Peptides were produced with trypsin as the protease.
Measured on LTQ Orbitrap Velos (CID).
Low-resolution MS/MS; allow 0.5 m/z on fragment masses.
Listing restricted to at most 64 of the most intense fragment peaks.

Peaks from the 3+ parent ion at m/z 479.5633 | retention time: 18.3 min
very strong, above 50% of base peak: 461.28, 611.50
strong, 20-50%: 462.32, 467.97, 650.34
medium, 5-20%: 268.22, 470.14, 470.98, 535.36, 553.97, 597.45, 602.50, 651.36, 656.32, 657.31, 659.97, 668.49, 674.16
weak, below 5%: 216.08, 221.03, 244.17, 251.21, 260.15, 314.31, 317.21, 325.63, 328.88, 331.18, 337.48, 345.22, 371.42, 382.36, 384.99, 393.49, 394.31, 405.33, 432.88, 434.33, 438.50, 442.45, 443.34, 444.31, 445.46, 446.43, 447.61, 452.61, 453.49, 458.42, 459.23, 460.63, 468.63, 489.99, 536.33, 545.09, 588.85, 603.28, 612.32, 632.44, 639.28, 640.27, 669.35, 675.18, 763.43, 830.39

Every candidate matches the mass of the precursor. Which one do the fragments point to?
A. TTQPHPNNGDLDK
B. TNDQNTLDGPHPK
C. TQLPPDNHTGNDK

Answer B: TNDQNTLDGPHPK. Totals of matched b and y ions: 5 for A, 17 for B and 4 for C.

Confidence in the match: 99%
Annotated peaks: y2 at 244.17 | y5 at 535.36 | y5(2+) at 268.22 | y6 at 650.34 | y7 at 763.43 | y7(2+) at 382.36 | y8(2+) at 432.88 | y9(2+) at 489.99 | y10(2+) at 553.97 | y11(2+) at 611.50 | y12(2+) at 668.49 | b2 at 216.08 | b4 at 459.23 | b6 at 674.16 | b11(2+) at 597.45 | y4-NH3 at 461.28 | b6-H2O at 656.32 | y4-NH3 M+1 at 462.32 | y5 M+1 at 536.33 | y6 M+1 at 651.36 | b6 M+1 at 675.18